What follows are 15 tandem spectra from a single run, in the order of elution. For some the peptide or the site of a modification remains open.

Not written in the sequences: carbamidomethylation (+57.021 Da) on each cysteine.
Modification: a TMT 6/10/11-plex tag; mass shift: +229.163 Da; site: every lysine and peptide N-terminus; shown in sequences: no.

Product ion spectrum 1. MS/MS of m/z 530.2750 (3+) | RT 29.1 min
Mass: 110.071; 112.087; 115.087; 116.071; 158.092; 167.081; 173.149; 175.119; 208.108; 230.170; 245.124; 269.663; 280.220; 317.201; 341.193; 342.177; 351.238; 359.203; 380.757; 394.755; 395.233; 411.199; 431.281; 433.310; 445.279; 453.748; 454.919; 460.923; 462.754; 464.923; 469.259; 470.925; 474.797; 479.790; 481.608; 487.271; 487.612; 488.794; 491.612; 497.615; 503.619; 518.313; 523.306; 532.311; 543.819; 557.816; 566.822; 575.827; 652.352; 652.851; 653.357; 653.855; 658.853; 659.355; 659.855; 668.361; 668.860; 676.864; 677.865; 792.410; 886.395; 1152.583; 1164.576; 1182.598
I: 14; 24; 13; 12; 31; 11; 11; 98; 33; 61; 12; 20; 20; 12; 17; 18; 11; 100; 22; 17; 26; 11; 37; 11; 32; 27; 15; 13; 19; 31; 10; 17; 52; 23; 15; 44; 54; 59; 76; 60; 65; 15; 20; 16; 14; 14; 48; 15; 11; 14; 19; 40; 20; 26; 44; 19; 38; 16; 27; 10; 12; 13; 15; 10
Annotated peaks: y1 +R at 175.119; y3 +PS at 359.203; b3++ +KGG at 351.238; b4++ +S at 394.755; b5++ +T at 445.279; b6++ +S at 488.794; b7++ +S at 532.311; y1-NH3 at 158.092; y2-NH3 at 245.124; y3-H2O at 341.193; y3-NH3 at 342.177; b6-H2O++ at 479.790; b7-H2O++ at 523.306; b8-H3PO4++ at 566.822; precursor-H3PO4+++ at 497.615; imm(R-NH3) at 112.087; whole tag at 230.170
Match: KGGSTSSS[Phospho]PSR
Chance of being right: 0.65
Not ruled out: KGGSTS[Phospho]SSPSR, probability 0.15; KGGSTSS[Phospho]SPSR, probability 0.15
Same sequence; the site is what is uncertain.

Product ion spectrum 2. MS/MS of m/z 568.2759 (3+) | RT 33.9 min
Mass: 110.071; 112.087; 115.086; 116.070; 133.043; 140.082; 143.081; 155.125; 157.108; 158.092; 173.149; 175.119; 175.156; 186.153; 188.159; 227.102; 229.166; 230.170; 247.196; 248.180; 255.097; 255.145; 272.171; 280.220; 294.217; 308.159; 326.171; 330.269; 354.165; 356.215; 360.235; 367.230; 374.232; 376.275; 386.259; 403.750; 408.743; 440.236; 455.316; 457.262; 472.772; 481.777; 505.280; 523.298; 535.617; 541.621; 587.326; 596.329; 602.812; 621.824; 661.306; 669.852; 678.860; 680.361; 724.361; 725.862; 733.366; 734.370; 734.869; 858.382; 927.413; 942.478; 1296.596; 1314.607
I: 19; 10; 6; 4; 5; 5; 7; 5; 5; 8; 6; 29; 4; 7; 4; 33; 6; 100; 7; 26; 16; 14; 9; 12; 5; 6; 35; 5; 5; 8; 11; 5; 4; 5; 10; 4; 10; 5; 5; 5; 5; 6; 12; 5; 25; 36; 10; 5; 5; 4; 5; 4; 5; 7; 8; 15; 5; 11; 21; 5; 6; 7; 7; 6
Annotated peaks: y1 +R at 175.119; y2 +P at 272.171; y5 +TQC at 661.306; b1++ +K at 294.217; b2++ +C at 374.232; y1-H2O at 157.108; y1-NH3 at 158.092; y2-NH3 at 255.145; y7-H3PO4 at 858.382; b3-H3PO4++ at 408.743; b4-H3PO4++ at 472.772; b5-H3PO4++ at 523.298; b6-H3PO4++ at 587.326; precursor-H3PO4+++ at 535.617; imm(R-NH3) at 112.087; imm(C(cam)) at 133.043; whole tag at 230.170
Match: KCS[Phospho]QTQCPR
Chance of being right: 0.98
Intensity explained: 36%

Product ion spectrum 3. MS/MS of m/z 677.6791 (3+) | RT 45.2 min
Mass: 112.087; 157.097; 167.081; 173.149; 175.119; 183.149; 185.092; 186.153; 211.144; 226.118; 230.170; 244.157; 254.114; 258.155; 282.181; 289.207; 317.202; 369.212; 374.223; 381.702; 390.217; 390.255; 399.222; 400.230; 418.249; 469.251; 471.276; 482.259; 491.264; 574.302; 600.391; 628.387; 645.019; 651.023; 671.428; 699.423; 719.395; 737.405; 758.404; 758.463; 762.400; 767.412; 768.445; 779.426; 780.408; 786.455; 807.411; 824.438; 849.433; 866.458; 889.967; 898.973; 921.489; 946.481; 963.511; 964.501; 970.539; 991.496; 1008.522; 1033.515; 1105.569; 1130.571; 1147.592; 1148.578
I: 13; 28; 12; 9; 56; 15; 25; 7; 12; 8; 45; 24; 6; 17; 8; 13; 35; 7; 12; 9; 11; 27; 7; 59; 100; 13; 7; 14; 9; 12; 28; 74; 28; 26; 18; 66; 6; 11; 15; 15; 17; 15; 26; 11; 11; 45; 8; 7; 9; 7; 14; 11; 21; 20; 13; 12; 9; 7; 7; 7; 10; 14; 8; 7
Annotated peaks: y1 +R at 175.119; y3 +PQ at 400.230; b1 +S at 317.202; b2 +T at 418.249; b4 +PL at 628.387; b5 +A at 699.423; b6 +S at 786.455; b8 +PS at 970.539; y4-H3PO4 at 469.251; y7-H3PO4 at 779.426; y7-H3PO4++ at 390.217; y8-H3PO4 at 866.458; y9-H3PO4 at 963.511; y9-H3PO4++ at 482.259; y11-H3PO4 at 1147.592; y11-H3PO4++ at 574.302; y15-H3PO4++ at 758.404; b6-H2O at 768.445; b14-H3PO4++ at 767.412; a1 at 289.207; a2 at 390.255; a4 at 600.391; a5 at 671.428; a6 at 758.463; precursor-H3PO4+++ at 645.019; SP-CO internal at 157.097; SP-H2O internal at 167.081; PL-CO internal at 183.149; SP internal at 185.092; PL internal at 211.144; PQ internal at 226.118; PLA internal at 282.181; PLAS internal at 369.212; imm(R-NH3) at 112.087; whole tag at 230.170
Match: STPLASPSPSPGRS[Phospho]PQR
Chance of being right: 0.75
Not ruled out: STPLASPSPS[Phospho]PGRSPQR, probability 0.20
Same sequence; the site is what is uncertain.

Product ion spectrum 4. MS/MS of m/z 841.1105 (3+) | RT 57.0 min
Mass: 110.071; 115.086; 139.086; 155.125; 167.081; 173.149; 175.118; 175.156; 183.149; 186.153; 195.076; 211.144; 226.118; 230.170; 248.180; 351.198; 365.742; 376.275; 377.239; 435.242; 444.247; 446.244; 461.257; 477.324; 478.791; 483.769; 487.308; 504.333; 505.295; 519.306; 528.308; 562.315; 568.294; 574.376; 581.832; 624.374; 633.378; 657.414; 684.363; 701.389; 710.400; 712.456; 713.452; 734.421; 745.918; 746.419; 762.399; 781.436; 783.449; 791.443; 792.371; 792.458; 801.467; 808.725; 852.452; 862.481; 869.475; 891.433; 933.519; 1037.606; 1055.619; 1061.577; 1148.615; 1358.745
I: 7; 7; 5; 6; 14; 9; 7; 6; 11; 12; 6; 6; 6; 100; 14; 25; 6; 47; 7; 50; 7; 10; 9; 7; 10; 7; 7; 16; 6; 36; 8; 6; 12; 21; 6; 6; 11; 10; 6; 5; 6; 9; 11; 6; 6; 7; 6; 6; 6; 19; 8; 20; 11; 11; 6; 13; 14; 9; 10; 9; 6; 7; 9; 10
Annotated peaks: y1 +K at 376.275; y2 +Q at 504.333; y3 +E at 633.378; y4 +T at 734.421; y5 +G at 791.443; y6 +A at 862.481; y7 +A at 933.519; y9 +GA at 1061.577; y10 +S at 1148.615; y12 +PL at 1358.745; b4 at 701.389; b4++ at 351.198; y2-NH3 at 487.308; b4-NH3 at 684.363; b6-H3PO4 at 869.475; b6-H3PO4++ at 435.242; b7-H3PO4++ at 483.769; b9-H3PO4++ at 581.832; b12-H3PO4++ at 710.400; b13-H3PO4++ at 745.918; b14-H3PO4++ at 781.436; whole tag at 230.170; b13-H3PO4++ iso1 at 746.419
Match: NNSRVS[Phospho]PVPLSGAAAGTEQK
Chance of being right: 0.99
Intensity explained: 50%

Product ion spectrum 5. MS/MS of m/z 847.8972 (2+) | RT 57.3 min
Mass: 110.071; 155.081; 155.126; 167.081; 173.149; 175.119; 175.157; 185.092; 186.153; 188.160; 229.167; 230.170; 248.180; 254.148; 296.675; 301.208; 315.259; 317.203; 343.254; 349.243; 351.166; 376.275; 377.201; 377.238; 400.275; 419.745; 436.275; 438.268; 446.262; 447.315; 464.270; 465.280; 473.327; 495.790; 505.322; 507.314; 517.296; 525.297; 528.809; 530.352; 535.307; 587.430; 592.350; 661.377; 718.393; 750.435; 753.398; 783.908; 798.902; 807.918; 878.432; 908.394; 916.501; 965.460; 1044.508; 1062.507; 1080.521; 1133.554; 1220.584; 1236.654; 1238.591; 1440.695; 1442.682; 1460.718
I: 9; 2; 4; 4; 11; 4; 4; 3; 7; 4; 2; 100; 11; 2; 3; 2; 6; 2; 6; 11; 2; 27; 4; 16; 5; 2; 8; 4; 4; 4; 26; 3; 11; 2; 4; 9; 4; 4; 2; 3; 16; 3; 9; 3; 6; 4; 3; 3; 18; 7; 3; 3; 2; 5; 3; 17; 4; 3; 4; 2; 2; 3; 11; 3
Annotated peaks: y1 +K at 376.275; y2 +E at 505.322; y3 +S at 592.350; b1 +F at 377.238; b2 +S at 464.270; b3 +A at 535.307; y4-H3PO4 at 661.377; y5-H3PO4 at 718.393; y7-H3PO4 at 965.460; y8-H3PO4 at 1062.507; y9-H3PO4 at 1133.554; y10-H3PO4 at 1220.584; b2-H2O at 446.262; b3-H2O at 517.296; a1 at 349.243; a2 at 436.275; a3 at 507.314; precursor-H3PO4++ at 798.902; PS-H2O internal at 167.081; PS internal at 185.092; whole tag at 230.170
Match: FSAPSCGS[Phospho]SEK
Chance of being right: 0.95
Intensity explained: 62%

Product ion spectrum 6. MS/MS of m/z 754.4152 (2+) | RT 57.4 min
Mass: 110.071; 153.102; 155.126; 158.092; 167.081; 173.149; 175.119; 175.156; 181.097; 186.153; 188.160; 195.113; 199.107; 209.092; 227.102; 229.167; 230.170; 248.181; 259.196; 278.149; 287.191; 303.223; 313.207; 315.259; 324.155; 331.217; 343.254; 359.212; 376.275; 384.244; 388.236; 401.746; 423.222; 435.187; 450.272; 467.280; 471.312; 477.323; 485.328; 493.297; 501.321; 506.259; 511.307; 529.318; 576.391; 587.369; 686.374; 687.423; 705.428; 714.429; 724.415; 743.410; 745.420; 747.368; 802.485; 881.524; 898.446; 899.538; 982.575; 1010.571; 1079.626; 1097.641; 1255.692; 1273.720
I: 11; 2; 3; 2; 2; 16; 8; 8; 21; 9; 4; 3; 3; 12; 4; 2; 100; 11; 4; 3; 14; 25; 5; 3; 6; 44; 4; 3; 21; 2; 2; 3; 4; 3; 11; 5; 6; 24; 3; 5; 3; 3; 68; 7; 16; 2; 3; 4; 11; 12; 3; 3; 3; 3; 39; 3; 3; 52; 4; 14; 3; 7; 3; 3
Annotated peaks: y1 +K at 376.275; y2 +T at 477.323; y3 +V at 576.391; y4 +E at 705.428; y5 +P at 802.485; y5++ at 401.746; y6 +P at 899.538; y6++ at 450.272; b1 +T at 331.217; y4-H2O at 687.423; y6-H2O at 881.524; y7-H3PO4 at 982.575; y8-H3PO4 at 1079.626; b3-H3PO4 at 511.307; a1 at 303.223; PP internal at 195.113; PE-CO internal at 199.107; PE-H2O internal at 209.092; PE internal at 227.102; PPE internal at 324.155; PPEV internal at 423.222; whole tag at 230.170
Match: TPT[Phospho]PPEVTK
Chance of being right: 0.95
Not ruled out: T[Phospho]PTPPEVTK, probability 0.05
Same sequence; the site is what is uncertain.
Intensity explained: 67%

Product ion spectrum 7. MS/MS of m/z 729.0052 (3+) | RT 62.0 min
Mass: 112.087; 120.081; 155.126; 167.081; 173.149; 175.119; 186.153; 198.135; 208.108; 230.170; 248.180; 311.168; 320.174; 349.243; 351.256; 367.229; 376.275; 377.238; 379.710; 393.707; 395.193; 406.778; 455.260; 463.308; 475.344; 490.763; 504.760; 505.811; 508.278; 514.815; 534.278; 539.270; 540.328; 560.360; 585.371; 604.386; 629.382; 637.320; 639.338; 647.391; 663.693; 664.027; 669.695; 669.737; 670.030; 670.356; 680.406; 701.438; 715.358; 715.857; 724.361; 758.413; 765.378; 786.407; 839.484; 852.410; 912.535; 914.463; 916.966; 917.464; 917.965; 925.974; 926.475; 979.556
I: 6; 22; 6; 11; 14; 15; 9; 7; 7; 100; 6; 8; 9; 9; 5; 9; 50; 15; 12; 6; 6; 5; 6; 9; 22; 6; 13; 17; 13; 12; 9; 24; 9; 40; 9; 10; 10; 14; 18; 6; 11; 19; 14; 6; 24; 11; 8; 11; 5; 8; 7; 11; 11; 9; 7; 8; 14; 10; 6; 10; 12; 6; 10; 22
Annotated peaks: y1 +K at 376.275; y2 +S at 463.308; y3 +P at 560.360; y4 +S at 647.391; b1 +F at 377.238; b2 +M at 508.278; b3 +E at 637.320; b4 +Q at 765.378; b5 +S at 852.410; b6++ +R at 504.760; y4-H2O at 629.382; y7-H3PO4 at 912.535; b7-H3PO4++ at 539.270; a1 at 349.243; imm(R-NH3) at 112.087; imm(F) at 120.081; whole tag at 230.170
Match: FMEQSRS[Phospho]PS[Phospho]VSPSK
Chance of being right: 0.50
Not ruled out: FMEQSRS[Phospho]PSVS[Phospho]PSK, probability 0.35
Same sequence; the site is what is uncertain.

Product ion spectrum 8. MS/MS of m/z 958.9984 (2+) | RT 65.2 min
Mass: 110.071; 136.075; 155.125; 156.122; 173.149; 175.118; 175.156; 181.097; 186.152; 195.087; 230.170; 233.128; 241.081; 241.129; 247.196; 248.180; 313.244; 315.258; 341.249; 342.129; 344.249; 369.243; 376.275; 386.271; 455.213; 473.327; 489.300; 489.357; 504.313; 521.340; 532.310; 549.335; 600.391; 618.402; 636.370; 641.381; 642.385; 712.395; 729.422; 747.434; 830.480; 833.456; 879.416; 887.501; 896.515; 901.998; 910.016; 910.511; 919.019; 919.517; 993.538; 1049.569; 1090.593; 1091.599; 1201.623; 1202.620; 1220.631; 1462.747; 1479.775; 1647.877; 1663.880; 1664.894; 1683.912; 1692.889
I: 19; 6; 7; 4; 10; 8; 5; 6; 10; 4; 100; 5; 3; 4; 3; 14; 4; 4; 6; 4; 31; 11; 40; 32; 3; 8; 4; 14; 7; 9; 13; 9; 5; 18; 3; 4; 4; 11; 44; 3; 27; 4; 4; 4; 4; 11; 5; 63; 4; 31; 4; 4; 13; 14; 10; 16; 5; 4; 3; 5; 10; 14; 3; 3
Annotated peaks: y1 +K at 376.275; y2 +L at 489.357; y3 +E at 618.402; y5 +PD at 830.480; y6 +Y at 993.538; y7 +P at 1090.593; b1 +R at 386.271; b2 +Y at 549.335; y3-H2O at 600.391; b2-NH3 at 532.310; b4-H3PO4 at 729.422; b8-H3PO4 at 1201.623; a2 at 521.340; precursor-H3PO4++ at 910.016; PDE internal at 342.129; PDEL internal at 455.213; imm(Y) at 136.075; whole tag at 230.170; y7 iso1 at 1091.599
Match: RYPT[Phospho]PYPDELK
Chance of being right: 0.99
Intensity explained: 48%

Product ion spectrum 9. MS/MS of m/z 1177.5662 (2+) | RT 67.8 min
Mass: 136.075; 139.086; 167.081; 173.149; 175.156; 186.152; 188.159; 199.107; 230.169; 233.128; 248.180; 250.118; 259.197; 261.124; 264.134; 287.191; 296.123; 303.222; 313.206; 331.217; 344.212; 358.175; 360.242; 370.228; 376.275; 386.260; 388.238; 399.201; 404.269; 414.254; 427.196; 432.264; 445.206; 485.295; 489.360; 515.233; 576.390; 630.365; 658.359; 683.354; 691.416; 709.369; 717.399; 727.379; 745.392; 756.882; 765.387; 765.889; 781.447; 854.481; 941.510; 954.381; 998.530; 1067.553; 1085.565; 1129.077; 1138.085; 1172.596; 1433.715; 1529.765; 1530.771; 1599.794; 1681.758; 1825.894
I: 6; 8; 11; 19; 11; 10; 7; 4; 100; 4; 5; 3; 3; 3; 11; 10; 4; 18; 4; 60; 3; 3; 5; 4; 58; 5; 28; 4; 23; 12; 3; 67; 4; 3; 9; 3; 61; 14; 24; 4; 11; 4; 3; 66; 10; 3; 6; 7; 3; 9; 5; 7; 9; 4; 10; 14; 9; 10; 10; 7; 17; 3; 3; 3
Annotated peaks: y1 +K at 376.275; y2 +I at 489.360; y3 +S at 576.390; y4 +D at 691.416; y5 +Y at 854.481; y6 +S at 941.510; y7 +G at 998.530; y8 +S at 1085.565; y9 +S at 1172.596; y12 +PPY at 1529.765; y12++ at 765.387; b1 +T at 331.217; b2 +T at 432.264; b4 +PE at 658.359; y8-H2O at 1067.553; b2-H2O at 414.254; b5-H3PO4 at 727.379; a1 at 303.222; a2 at 404.269; a4 at 630.365; TP internal at 199.107; PY-CO internal at 233.128; PY internal at 261.124; PPY internal at 358.175; PPYS internal at 445.206; imm(Y) at 136.075; whole tag at 230.169; y12++ iso1 at 765.889
Match: TTPES[Phospho]PPYSSGSYDSIK
Chance of being right: 0.99
Intensity explained: 70%

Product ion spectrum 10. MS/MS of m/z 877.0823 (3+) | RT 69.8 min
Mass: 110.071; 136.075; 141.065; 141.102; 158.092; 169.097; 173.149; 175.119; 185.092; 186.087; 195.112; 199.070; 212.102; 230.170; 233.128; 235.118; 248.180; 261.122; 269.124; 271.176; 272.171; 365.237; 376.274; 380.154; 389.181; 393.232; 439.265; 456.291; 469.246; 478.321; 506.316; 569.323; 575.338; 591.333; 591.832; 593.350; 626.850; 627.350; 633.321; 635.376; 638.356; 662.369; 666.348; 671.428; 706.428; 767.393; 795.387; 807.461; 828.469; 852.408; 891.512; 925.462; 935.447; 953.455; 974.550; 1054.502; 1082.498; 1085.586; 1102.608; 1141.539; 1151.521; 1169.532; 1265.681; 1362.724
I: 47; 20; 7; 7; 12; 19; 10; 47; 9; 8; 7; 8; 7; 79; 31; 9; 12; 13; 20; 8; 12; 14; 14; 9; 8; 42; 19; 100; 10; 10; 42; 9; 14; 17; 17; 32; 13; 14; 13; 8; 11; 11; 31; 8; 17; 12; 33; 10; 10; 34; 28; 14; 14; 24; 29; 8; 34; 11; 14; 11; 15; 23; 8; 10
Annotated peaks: y1 +R at 175.119; y4 +PAI at 456.291; y5 +H at 593.350; y6 +L at 706.428; y8 +GQ at 891.512; b1 +Y at 393.232; b2 +L at 506.316; b3 +C at 666.348; b4 +E at 795.387; b5 +G at 852.408; b6 +T at 953.455; b7 +E at 1082.498; b8 +S at 1169.532; y1-NH3 at 158.092; y2-NH3 at 271.176; y4-NH3 at 439.265; y9-H3PO4 at 974.550; y10-H3PO4 at 1102.608; y11-H3PO4 at 1265.681; y12-H3PO4 at 1362.724; b6-H2O at 935.447; b8-H2O at 1151.521; a1 at 365.237; a2 at 478.321; a3 at 638.356; a4 at 767.393; a6 at 925.462; a7 at 1054.502; a8 at 1141.539; PA-CO internal at 141.102; PA internal at 169.097; SP internal at 185.092; GQ internal at 186.087; PY-CO internal at 233.128; HP internal at 235.118; PY internal at 261.122; PYQ internal at 389.181; imm(H) at 110.071; imm(Y) at 136.075; whole tag at 230.170
Match: YLCEGTESPYQT[Phospho]GQLHPAIR
Chance of being right: 0.99
Intensity explained: 78%

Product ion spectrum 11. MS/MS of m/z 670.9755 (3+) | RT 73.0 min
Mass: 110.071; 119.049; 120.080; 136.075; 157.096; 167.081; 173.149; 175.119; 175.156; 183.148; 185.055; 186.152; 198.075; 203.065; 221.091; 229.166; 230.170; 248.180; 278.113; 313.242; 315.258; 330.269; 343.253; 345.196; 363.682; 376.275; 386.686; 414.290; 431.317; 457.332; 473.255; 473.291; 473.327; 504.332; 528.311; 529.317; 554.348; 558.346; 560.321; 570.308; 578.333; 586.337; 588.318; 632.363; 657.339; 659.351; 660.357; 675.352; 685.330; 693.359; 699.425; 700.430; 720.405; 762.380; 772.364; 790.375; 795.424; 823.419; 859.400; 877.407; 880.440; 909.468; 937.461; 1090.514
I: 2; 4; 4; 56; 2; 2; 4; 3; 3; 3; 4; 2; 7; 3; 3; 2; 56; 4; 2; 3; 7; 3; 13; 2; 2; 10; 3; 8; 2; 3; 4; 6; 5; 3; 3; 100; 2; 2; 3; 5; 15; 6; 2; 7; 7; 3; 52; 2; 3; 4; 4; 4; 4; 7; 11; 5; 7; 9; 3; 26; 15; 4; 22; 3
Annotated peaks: y3 +KDS at 578.333; y4 +D at 693.359; b1 +L at 343.253; b2 +A at 414.290; b3 +D at 529.317; b4 +M at 660.357; b5 +Y at 823.419; b6 +G at 880.440; b7 +G at 937.461; y2-H2O at 203.065; y3-H2O at 560.321; y4-H2O at 675.352; y5-H3PO4 at 762.380; y6-H3PO4 at 877.407; y9-H3PO4 at 1090.514; a1 at 315.258; a4 at 632.363; a5 at 795.424; a7 at 909.468; GV internal at 157.096; YG internal at 221.091; YGG internal at 278.113; DK internal at 473.291; DKD internal at 588.318; imm(Y) at 136.075; whole tag at 230.170
Match: LADMYGGVDS[Phospho]DKDS
Chance of being right: 0.99
Intensity explained: 75%

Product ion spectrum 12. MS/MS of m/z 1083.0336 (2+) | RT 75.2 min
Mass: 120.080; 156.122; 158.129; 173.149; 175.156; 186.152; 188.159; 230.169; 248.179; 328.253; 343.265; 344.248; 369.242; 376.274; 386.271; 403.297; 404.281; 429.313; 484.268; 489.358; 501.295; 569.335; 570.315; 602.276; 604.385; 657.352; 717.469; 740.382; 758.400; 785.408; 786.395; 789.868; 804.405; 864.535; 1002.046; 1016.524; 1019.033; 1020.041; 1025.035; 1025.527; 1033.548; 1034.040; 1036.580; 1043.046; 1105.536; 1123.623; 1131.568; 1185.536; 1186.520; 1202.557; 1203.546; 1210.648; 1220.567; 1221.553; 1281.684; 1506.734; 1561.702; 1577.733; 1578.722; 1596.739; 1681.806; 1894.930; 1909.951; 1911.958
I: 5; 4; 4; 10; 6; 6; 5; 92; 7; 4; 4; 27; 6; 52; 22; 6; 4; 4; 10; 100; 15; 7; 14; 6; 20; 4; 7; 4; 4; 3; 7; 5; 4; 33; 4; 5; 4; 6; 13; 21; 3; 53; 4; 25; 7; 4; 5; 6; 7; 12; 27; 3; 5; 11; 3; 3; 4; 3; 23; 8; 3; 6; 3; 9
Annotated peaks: y1 +K at 376.274; y2 +L at 489.358; y3 +D at 604.385; y4 +L at 717.469; y5 +F at 864.535; y7 +GD at 1036.580; y8 +S at 1123.623; y9 +S at 1210.648; y10 +A at 1281.684; y12 +S[Phospho]E at 1577.733; b1 +R at 386.271; y12-H3PO4++ at 740.382; b3-H2O at 569.335; b3-NH3 at 570.315; b5-H3PO4 at 785.408; b10-H3PO4 at 1202.557; precursor-H3PO4++ at 1033.548; imm(F) at 120.080; whole tag at 230.169
Match: RNSS[Phospho]EASSGDFLDLK picked at isotope +1
Chance of being right: 0.90
Intensity explained: 49%

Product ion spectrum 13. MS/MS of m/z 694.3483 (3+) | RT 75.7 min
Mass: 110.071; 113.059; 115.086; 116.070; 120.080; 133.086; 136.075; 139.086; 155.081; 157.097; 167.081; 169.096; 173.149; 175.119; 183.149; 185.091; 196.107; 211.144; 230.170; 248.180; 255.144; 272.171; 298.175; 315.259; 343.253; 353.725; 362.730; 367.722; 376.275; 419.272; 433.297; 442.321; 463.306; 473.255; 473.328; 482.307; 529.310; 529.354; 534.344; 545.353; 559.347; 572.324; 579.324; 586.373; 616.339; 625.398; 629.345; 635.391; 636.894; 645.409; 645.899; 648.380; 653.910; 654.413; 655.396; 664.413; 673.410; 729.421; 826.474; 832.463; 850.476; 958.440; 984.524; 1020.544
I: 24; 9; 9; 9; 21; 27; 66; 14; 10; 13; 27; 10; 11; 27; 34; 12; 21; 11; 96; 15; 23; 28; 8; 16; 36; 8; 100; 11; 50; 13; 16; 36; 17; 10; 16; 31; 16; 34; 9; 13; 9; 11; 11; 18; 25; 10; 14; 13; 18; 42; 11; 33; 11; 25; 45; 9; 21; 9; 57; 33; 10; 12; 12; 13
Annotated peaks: y1 +R at 175.119; y2 +P at 272.171; y4 +PL at 482.307; y8 at 850.476; b1 +I at 343.253; b2 +V at 442.321; b3 +S at 529.354; b4 +G at 586.373; y2-NH3 at 255.144; y6-H2O at 648.380; y8-H2O at 832.463; y10-H3PO4 at 1020.544; b5-H3PO4 at 655.396; a1 at 315.259; PIS internal at 298.175; whole tag at 230.170
Match: IVSGS[Phospho]PIST[Phospho]PSPSPLPR
Chance of being right: 0.30
Not ruled out: IVSGS[Phospho]PISTPSPS[Phospho]PLPR, probability 0.30; IVSGS[Phospho]PIS[Phospho]TPSPSPLPR, probability 0.10; IVSGSPIST[Phospho]PSPS[Phospho]PLPR, probability 0.10; another sequence or form, probability 0.20
Same sequence; the site is what is uncertain.

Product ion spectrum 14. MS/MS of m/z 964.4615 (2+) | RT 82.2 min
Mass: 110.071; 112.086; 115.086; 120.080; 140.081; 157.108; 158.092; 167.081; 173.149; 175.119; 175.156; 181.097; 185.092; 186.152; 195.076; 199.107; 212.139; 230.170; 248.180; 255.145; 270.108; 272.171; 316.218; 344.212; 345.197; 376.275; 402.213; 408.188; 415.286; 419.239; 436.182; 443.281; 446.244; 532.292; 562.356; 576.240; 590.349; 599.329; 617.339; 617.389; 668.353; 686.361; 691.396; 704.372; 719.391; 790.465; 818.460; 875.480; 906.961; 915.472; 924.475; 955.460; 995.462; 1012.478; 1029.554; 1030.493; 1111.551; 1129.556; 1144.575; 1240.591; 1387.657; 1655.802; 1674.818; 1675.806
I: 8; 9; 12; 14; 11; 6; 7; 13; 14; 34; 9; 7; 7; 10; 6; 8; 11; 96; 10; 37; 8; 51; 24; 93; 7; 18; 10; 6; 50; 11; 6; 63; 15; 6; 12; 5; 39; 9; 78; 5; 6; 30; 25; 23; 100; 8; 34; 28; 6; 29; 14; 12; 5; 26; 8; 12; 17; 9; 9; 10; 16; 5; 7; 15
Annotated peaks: y1 +R at 175.119; y2 +P at 272.171; y3 +F at 419.239; y5 +PT at 617.339; b1 +N at 344.212; b2 +V at 443.281; b3 +F at 590.349; b4 +E at 719.391; b5 +V at 818.460; b6 +G at 875.480; b8 +PG at 1029.554; b9 +D at 1144.575; y1-H2O at 157.108; y1-NH3 at 158.092; y2-NH3 at 255.145; y3-NH3 at 402.213; y5-H2O at 599.329; y6-H3PO4 at 686.361; y10-H3PO4 at 1012.478; y11-H3PO4 at 1111.551; y12-H3PO4 at 1240.591; y13-H3PO4 at 1387.657; a1 at 316.218; a2 at 415.286; a3 at 562.356; a4 at 691.396; a5 at 790.465; precursor-H3PO4++ at 915.472; precursor-H2O++ at 955.460; PT-H2O internal at 181.097; PT internal at 199.107; PGD internal at 270.108; imm(R-NH3) at 112.086; imm(F) at 120.080; whole tag at 230.170
Match: NVFEVGPGDS[Phospho]PTFPR
Chance of being right: 0.99
Intensity explained: 78%

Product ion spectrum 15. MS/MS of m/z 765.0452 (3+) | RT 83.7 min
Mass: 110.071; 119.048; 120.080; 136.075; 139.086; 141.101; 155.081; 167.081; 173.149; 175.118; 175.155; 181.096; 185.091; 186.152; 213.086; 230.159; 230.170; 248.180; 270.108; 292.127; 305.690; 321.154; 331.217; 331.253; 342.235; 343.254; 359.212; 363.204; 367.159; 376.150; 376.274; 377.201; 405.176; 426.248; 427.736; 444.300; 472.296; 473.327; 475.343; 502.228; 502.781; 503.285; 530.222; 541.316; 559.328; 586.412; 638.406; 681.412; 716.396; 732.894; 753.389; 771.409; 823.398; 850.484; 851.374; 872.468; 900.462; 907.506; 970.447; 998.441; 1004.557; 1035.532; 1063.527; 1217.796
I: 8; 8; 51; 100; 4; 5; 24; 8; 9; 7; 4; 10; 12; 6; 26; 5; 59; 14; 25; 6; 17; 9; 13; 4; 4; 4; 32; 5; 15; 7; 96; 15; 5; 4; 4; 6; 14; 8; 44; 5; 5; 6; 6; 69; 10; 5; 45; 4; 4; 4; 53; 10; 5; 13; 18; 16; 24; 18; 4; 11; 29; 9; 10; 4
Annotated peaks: y1 +K at 376.274; y2 +V at 475.343; y3 +Y at 638.406; y5 +PD at 850.484; y6 +G at 907.506; y7 +P at 1004.557; y7++ at 502.781; b1 +E at 359.212; b2 +L at 472.296; b5 +S[Phospho]PD at 851.374; b6 +F at 998.441; b3-H3PO4 at 541.316; b5-H3PO4 at 753.389; b6-H3PO4 at 900.462; b7-H3PO4 at 1063.527; a1 at 331.217; a2 at 444.300; a6 at 970.447; PG internal at 155.081; PD-CO internal at 185.091; PD internal at 213.086; GPD internal at 270.108; YQ internal at 292.127; PGPD internal at 367.159; PDY internal at 376.150; PGPDY internal at 530.222; imm(F) at 120.080; imm(Y) at 136.075; whole tag at 230.170
Match: ELS[Phospho]PDFYQPGPDYVK
Chance of being right: 0.99
Intensity explained: 77%

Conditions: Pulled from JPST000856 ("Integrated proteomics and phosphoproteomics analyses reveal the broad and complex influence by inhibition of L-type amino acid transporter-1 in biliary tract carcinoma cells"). The sample material stems from Homo sapiens. Sample conditions: strain: HuCCT1; material: biliary tract cancer cells; extract: IMAC phosphopeptide enrichment. The protein sample was treated with trypsin for digestion. MS instrument: Q Exactive.